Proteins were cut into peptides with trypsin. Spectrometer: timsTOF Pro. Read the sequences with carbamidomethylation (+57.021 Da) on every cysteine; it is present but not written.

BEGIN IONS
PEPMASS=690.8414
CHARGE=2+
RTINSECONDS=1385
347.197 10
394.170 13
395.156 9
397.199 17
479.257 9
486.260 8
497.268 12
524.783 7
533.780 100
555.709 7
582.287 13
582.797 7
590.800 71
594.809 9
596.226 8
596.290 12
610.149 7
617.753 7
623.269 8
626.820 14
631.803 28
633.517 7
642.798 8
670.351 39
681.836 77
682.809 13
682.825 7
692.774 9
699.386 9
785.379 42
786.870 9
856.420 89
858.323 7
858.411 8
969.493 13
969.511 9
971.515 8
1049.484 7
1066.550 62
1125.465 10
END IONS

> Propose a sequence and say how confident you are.
#1 EANPLADHVSATR (confidence 99%)

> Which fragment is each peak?
y3 at 347.197, y6 at 670.351, y7 at 785.379, y8 at 856.420, y9 at 969.511, y10 at 1066.550, y10++ at 533.780, y11++ at 590.800, b6 at 596.290, y10-H2O++ at 524.783, y11-NH3++ at 582.287, b4-H2O at 394.170, b4-NH3 at 395.156, parent-H2O++ at 681.836